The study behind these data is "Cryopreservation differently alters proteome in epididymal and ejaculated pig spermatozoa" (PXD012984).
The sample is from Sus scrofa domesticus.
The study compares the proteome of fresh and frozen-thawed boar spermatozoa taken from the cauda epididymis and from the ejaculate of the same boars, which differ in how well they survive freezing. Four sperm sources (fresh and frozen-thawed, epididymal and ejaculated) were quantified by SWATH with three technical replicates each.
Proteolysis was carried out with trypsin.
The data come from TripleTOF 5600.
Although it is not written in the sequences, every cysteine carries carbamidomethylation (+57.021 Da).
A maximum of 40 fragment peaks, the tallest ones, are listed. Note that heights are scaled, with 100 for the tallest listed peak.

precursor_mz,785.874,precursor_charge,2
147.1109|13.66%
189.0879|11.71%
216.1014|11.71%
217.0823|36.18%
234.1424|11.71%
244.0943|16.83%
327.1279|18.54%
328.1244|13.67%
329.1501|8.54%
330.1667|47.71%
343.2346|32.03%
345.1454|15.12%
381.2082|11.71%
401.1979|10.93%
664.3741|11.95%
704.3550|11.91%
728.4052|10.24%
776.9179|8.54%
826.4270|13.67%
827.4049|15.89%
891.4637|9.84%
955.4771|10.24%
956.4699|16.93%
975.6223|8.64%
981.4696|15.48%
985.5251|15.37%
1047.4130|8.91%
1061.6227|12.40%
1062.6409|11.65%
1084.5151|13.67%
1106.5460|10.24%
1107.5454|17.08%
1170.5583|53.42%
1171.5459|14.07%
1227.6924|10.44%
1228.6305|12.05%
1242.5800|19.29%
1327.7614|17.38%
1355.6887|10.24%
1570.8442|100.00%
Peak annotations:
147.11 → y1
234.14 → y2
381.21 → y3
826.43 → y7
1170.56 → y10
217.08 → b2
330.17 → b3
401.20 → b4
1106.55 → y10-CH4SO
189.09 → a2
Suggested sequence: SELASQEAM[+15.9949]NLFSK
Chance of being right: 99%
Formula: C66H107N17O25S | Explained intensity: 31% | Cleavages seen: 7 of 13 | Stretches of unproven order: S1-E2, S5-E7, A8-L11